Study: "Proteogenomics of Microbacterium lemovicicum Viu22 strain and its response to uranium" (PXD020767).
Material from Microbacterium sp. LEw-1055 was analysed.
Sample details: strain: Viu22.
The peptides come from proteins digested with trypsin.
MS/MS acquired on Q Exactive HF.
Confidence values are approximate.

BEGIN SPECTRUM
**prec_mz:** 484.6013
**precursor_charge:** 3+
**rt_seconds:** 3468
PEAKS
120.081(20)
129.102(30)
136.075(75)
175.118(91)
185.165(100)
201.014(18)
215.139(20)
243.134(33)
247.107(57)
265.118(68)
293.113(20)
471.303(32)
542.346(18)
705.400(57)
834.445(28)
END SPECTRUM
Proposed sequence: EYLVIEYAPAKR - moderate, 75% or EYLVLEYAPAKR - very low, 20%
I/L variants: identical fragment masses.
Fragment assignments, taking the likeliest candidate:
136.075  imm(Y)
175.118  y1
215.139  int(IE-28)
243.134  int(IE)
265.118  a2
293.113  b2
471.303  y4
542.346  y5
705.400  y6
834.445  y7